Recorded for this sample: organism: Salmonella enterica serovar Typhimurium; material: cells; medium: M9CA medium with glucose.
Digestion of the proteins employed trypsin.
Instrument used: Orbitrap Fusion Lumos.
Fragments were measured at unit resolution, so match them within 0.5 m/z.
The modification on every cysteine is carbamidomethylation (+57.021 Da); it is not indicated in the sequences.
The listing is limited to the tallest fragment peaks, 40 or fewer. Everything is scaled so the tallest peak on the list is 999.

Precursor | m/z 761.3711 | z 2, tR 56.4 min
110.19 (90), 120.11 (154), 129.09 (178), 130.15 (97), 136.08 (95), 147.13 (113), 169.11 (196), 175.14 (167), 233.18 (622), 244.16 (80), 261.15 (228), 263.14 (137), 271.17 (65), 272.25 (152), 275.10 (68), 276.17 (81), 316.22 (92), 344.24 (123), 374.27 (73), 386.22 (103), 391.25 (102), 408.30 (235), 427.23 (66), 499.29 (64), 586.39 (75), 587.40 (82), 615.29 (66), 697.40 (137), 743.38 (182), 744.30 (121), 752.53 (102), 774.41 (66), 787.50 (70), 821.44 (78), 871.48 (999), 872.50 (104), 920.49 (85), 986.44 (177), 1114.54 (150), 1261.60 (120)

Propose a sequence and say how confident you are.
M(+15.99)IFQDPSTSLNPR (prob. 0.99)

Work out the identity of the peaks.
175.14 [y1], 233.18 [a2], 244.16 [b2-NH3], 261.15 [b2], 272.25 [y2], 344.24 [y6(2+)], 386.22 [y3], 408.30 [b3], 427.23 [y8-H2O(2+)], 499.29 [y4], 586.39 [y5], 752.53 [p-H2O(2+)], 774.41 [y7], 871.48 [y8], 872.50 [y8 13C], 986.44 [y9], 1114.54 [y10], 1261.60 [y11]

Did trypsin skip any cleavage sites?
Missed cleavages: none.

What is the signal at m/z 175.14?
m/z 175.14 is due to y1, that is, the last residue (R), charge 1+.

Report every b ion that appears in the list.
b2 and b3.